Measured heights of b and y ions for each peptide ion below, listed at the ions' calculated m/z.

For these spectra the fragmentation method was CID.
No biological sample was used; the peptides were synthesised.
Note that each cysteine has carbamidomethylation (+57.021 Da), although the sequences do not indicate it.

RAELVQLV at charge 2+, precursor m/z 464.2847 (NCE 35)
(405.7452 100%) "b7++"
(697.3992 38%) "b6"
(569.3406 16%) "b5"
(810.4832 15%) "b7"
(231.1703 12%) "y2"
(359.2289 10%) "y3"
(349.2032 8%) "b6++"
(470.2722 2%) "b4"

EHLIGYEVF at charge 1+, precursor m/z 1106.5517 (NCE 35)
(941.4727 100%) "b8"
(842.4043 38%) "b7"
(713.3617 22%) "b6"
(380.1928 9%) "b3"
(493.2769 8%) "b4"
(727.3661 7%) "y6"
(840.4502 7%) "y7"
(550.2984 5%) "b5"
(977.5091 2%) "y8"

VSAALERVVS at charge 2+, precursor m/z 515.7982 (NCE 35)
(463.2769 100%) "b9++"
(826.4781 53%) "b8"
(413.7427 48%) "b8++"
(589.3304 14%) "y5"
(702.4145 9%) "y6"
(442.2660 8%) "b5"
(460.2878 8%) "y4"
(205.1183 6%) "y2"
(727.4097 5%) "b7"
(773.4516 5%) "y7"
(844.4887 5%) "y8"
(925.5466 5%) "b9"
(329.1819 4%) "b4"
(364.2085 3%) "b7++"
(187.1077 2%) "b2"
(422.7480 2%) "y8++"
(571.3086 2%) "b6"
(258.1448 1%) "b3"

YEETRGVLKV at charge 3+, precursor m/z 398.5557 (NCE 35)
(451.2769 100%) "y8++"
(515.3552 47%) "y5"
(386.7556 46%) "y7++"
(293.1132 29%) "b2"
(340.1559 3%) "b5++"
(359.2653 3%) "y3"
(422.1558 3%) "b3"
(336.2318 2%) "y6++"
(538.7904 2%) "b9++"
(948.4785 2%) "b8"
(246.1812 1%) "y2"

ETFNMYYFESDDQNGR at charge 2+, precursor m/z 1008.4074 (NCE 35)
(1230.5022 100%) "y10"
(1067.4388 95%) "y9"
(1393.5656 76%) "y11"
(791.3278 71%) "y7"
(920.3704 55%) "y8"
(704.2958 21%) "y6"
(1225.4871 18%) "b9"
(1524.6060 18%) "y12"
(474.2419 17%) "y4"
(786.3127 17%) "b6"
(949.3760 17%) "b7"
(893.3623 15%) "y14++"
(589.2689 13%) "y5"
(623.2494 12%) "b5"
(1096.4445 10%) "b8"
(1427.5460 6%) "b11"
(1542.5730 6%) "b12"
(1312.5190 5%) "b10"
(1638.6489 5%) "y13"
(943.8862 4%) "y15++"
(1670.6315 4%) "b13"
(819.8281 3%) "y13++"
(1784.6744 3%) "b14"
(346.1833 2%) "y3"
(492.2089 2%) "b4"
(762.8066 2%) "y12++"
(1841.6959 1%) "b15"

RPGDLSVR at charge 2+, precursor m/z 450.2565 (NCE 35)
(474.3035 100%) "y4"
(426.2096 94%) "b4"
(743.4046 38%) "y7"
(725.3940 24%) "b7"
(175.1190 21%) "y1"
(372.2060 11%) "y7++"
(626.3256 10%) "b6"
(646.3519 7%) "y6"
(254.1611 6%) "b2"
(539.2936 4%) "b5"
(274.1874 2%) "y2"
(311.1826 2%) "b3"
(313.6665 2%) "b6++"
(361.2194 2%) "y3"
(589.3304 2%) "y5"
(270.1505 1%) "b5++"
(363.2007 1%) "b7++"

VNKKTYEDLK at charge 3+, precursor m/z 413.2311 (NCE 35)
(489.7482 100%) "b8++"
(260.1969 54%) "y2"
(569.8088 24%) "y9++"
(512.7873 9%) "y8++"
(147.1128 4%) "y1"
(432.2347 4%) "b7++"
(546.2902 4%) "b9++"
(214.1186 3%) "b2"
(375.2238 2%) "y3"
(470.3085 2%) "b4"
(504.2664 2%) "y4"
(571.3562 2%) "b5"
(667.3297 1%) "y5"

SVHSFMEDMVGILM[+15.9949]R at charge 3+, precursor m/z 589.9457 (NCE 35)
(605.3439 100%) "y5"
(582.2466 38%) "b10++"
(667.2994 35%) "b12++"
(435.2384 28%) "y3"
(723.8414 28%) "b13++"
(532.7124 22%) "b9++"
(1064.4176 16%) "b9"
(322.1544 15%) "y2"
(704.4124 15%) "y6"
(548.3225 14%) "y4"
(797.3591 14%) "b14++"
(352.7098 13%) "y6++"
(610.7574 12%) "b11++"
(558.2671 9%) "b5"
(475.7435 8%) "y8++"
(540.2648 7%) "y9++"
(933.3771 6%) "b8"
(274.6649 5%) "y4++"
(467.1922 5%) "b8++"
(818.3502 5%) "b7"
(303.1756 4%) "y5++"
(324.1666 4%) "b3"
(418.2301 4%) "y7++"
(950.4798 4%) "y8"
(1220.5074 4%) "b11"
(175.1190 2%) "y1"
(679.3193 2%) "y11++"
(722.8353 2%) "y12++"
(835.4528 2%) "y7"
(840.8989 2%) "y14++"
(1163.4860 2%) "b10"
(409.6787 1%) "b7++"
(689.3076 1%) "b6"
(791.3647 1%) "y13++"

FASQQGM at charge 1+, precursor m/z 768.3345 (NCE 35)
(562.2620 100%) "b5"
(550.2289 42%) "y5"
(619.2834 26%) "b6"
(335.1384 20%) "y3"
(434.2034 19%) "b4"
(463.1969 9%) "y4"
(621.2661 3%) "y6"
(219.1128 2%) "b2"
(306.1448 2%) "b3"

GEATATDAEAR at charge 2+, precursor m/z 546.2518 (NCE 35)
(662.3104 100%) "y6"
(446.2358 76%) "y4"
(733.3475 71%) "y7"
(453.2198 60%) "y9++"
(834.3952 45%) "y8"
(430.1932 40%) "b5"
(561.2627 39%) "y5"
(531.2409 32%) "b6"
(359.1561 31%) "b4"
(905.4323 27%) "y9"
(258.1085 20%) "b3"
(187.0713 19%) "b2"
(175.1190 16%) "y1"
(517.7411 15%) "y10++"
(646.2679 15%) "b7"
(246.1561 13%) "y2"
(375.1987 13%) "y3"
(417.7012 12%) "y8++"
(717.3050 10%) "b8"
(846.3476 9%) "b9"
(917.3847 9%) "b10"
(331.6588 8%) "y6++"
(367.1774 3%) "y7++"

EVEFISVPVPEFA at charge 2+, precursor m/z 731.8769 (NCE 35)
(659.3399 100%) "y6"
(845.4404 71%) "y8"
(618.3134 54%) "b5"
(463.2187 50%) "y4"
(804.4138 38%) "b7"
(1000.5350 36%) "b9"
(758.4083 27%) "y7"
(705.3454 20%) "b6"
(505.2293 7%) "b4"
(958.5244 6%) "y9"
(1226.6304 6%) "b11"
(237.1234 3%) "y2"
(358.1609 2%) "b3"
(562.2871 2%) "y5"
(1105.5928 2%) "y10"
(901.4666 1%) "b8"

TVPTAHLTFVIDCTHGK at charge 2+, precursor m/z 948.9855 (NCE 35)
(848.9274 100%) "y15++"
(1177.5670 22%) "y10"
(1290.6511 14%) "y11"
(830.3825 13%) "y7"
(602.2715 10%) "y5"
(1076.5193 10%) "y9"
(1427.7100 10%) "y12"
(717.2985 9%) "y6"
(1295.6995 9%) "b12"
(929.4509 8%) "y8"
(1180.6725 7%) "b11"
(720.4039 6%) "b7"
(1067.5884 5%) "b10"
(714.3586 4%) "y12++"
(589.2872 3%) "y10++"
(749.8772 3%) "y13++"
(821.4516 3%) "b8"
(875.9327 3%) "b16++"
(968.5200 3%) "b9"
(607.3198 2%) "b6"
(847.4219 2%) "b15++"
(1696.8475 2%) "y15"
(1750.8582 2%) "b16"
(341.1932 1%) "y3"
(1498.7471 1%) "y13"